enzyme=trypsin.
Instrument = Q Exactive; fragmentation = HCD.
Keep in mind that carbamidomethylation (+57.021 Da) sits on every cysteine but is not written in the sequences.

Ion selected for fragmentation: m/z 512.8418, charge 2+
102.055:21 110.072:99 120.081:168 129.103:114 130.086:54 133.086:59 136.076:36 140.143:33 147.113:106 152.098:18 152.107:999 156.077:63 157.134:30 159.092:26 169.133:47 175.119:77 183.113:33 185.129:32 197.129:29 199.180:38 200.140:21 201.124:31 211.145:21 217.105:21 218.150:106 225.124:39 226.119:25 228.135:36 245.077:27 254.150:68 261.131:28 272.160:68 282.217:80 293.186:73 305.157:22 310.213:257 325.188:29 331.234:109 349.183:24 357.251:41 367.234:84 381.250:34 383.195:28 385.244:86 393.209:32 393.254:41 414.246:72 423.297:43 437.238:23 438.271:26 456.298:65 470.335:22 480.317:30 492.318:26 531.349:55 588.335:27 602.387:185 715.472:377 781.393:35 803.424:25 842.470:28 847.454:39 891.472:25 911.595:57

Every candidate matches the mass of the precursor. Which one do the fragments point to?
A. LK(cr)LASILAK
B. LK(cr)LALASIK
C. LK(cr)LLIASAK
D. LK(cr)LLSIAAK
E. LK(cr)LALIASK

A
Compare the matched b and y ions: 10 for A, 8 for B, 8 for C, 8 for D and 8 for E.

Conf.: 99%
Ion assignments: y1-H2O 129.103; y1-NH3 130.086; y1 147.113; y2-H2O 200.140; y2-NH3 201.124; y2 218.150; internal LAS-H2O 254.150; internal LAS 272.160; a2 282.217; b2-NH3 293.186; b2 310.213; y3 331.234; internal K(cr)LA 381.250; internal LASI 385.244; b3 423.297; y8^2+ 456.298; y5 531.349; y6 602.387; y7 715.472; y8 911.595